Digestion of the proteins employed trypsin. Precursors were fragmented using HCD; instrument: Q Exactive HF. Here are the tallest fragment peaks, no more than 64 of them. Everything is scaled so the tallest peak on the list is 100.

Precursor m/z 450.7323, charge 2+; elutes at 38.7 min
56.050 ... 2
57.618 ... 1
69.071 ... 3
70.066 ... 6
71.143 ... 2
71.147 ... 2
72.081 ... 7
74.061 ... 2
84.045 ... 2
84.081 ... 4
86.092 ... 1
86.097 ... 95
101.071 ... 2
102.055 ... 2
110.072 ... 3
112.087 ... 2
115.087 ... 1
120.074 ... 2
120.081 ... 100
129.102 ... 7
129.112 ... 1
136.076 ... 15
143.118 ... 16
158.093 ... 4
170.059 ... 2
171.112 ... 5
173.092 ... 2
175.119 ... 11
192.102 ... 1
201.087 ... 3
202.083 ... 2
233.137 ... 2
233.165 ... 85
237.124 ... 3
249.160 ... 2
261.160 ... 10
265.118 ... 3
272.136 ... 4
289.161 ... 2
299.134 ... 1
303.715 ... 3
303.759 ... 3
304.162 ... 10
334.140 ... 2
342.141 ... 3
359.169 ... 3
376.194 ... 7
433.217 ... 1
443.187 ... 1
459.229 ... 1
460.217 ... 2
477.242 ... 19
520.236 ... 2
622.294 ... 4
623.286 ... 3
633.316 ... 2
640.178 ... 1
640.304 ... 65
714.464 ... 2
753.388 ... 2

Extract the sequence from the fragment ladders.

The precursor sits at m/z 450.7323 with charge 2+, so the neutral mass is 899.450 Da.

In the y series, reading runs from the C-terminus and begins at water plus a proton (19.018):
y1 175.119: +156.101 = R
y2 289.161: +114.042 = N
y3 376.194: +87.033 = S
y4 477.242: +101.048 = T
y5 640.304: +163.062 = Y
y6 753.388: +113.084 = L/I
Mass difference, last y ion to MH+: 147.07 = F

The peptide assignment is FIYTSNR, for which the calculated mass is 899.450 Da. These steps cannot tell L from I.

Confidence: 0.99
Identified fragments: 175.119: y1+, 289.161: y2+, 376.194: y3+, 477.242: y4+, 640.304: y5+, 753.388: y6+, 261.160: b2+, 158.093: y1-NH3+, 272.136: y2-NH3+, 359.169: y3-NH3+, 459.229: y4-H2O+, 460.217: y4-NH3+, 622.294: y5-H2O+, 233.165: a2+, 202.083: internal-SN, 237.124: internal-YT-CO, 265.118: internal-YT, 74.061: imm. T, 86.097: imm. L/I, 112.087: imm. R-NH3, 120.081: imm. F, 129.112: imm. R, 136.076: imm. Y